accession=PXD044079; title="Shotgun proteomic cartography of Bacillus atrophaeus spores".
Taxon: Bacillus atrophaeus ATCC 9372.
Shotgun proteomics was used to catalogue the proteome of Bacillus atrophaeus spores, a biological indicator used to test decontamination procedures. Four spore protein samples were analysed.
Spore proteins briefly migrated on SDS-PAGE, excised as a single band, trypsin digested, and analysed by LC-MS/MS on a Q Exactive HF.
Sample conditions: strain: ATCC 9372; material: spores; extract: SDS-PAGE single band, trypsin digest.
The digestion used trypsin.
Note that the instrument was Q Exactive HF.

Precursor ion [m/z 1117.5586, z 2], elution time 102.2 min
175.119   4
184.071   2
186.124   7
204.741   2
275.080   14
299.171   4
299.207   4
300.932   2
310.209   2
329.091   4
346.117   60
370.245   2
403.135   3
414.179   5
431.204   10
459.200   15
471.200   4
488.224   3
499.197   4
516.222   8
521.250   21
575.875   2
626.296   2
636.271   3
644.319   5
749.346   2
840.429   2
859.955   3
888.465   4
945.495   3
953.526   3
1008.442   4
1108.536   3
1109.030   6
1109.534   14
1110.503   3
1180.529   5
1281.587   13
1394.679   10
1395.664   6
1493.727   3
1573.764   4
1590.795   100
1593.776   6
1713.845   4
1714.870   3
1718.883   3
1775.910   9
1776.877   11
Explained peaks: y1 at 175.119, y4 at 521.250, y5 at 636.271, y6 at 749.346, y8 at 1008.442, y10 at 1180.529, y11 at 1281.587, y12 at 1394.679, y13 at 1493.727, y14 at 1590.795, y15 at 1718.883, y15²⁺ at 859.955, y16 at 1775.910, y16²⁺ at 888.465, b2 at 275.080, b3 at 346.117, b4 at 459.200, b5 at 516.222, b6 at 644.319, b8 at 840.429, b9 at 953.526, b16 at 1713.845, y14-NH3 at 1573.764, b3-NH3 at 329.091, b5-NH3 at 499.197, b6-H2O at 626.296, a4 at 431.204, a5 at 488.224, parent-H2O²⁺ at 1108.536, parent-NH3²⁺ at 1109.030, int GK at 186.124, int NAL at 299.171, int LGK at 299.207, int PVI at 310.209, int ALGK at 370.245, parent-NH3²⁺+i at 1109.534
Sequences that fit:
1. C[Carbamidomethyl]NALGKPVITATQMLDSMQR [near certain, 99%]
Modified residues: carbamidomethylation on C1
Chemical formula: C92H160N28O30S3
Precursor error: +0.4 ppm
Backbone bonds with an ion: 14 of 19
Measured neutral mass: 2233.103 Da
Order not shown by the fragments: C1-N2, A11-T12, Q13-M14, S17-Q19